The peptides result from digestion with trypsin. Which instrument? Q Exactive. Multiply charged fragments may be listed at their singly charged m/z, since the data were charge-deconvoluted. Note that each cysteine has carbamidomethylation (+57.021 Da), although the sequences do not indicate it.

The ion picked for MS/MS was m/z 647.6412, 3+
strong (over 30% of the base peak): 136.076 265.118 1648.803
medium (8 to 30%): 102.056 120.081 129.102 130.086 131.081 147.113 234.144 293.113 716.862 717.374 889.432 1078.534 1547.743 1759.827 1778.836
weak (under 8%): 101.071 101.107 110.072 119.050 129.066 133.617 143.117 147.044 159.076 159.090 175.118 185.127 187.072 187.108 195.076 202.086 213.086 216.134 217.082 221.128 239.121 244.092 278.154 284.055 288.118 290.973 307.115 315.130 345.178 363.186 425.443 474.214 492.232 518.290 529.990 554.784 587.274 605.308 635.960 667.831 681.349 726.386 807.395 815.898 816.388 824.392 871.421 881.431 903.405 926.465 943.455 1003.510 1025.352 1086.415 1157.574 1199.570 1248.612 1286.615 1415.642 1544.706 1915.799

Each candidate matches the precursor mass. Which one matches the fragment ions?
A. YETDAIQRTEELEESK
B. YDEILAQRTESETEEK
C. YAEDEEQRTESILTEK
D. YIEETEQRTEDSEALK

YETDAIQRTEELEESK, choice A.

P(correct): 99%
What each peak is: 101.07 immonium Q, 101.11 immonium K, 102.06 immonium E, 129.10 y1-H2O, 130.09 y1-NH3, 136.08 immonium Y, 147.11 y1, 159.08 int(DA-CO), 185.13 int(AI), 187.07 int(DA), 216.13 y2-H2O, 217.08 int(TD), 234.14 y2, 265.12 a2, 288.12 int(TDA), 293.11 b2, 345.18 y3-H2O, 363.19 y3, 474.21 y4-H2O, 492.23 y4, 605.31 y5, 681.35 y11 2+, 716.86 y12 2+, 815.90 y14-H2O 2+, 816.39 y14-NH3 2+, 889.43 y15 2+, 1078.53 b9, 1248.61 y10, 1547.74 y13, 1648.80 y14, 1759.83 y15-H2O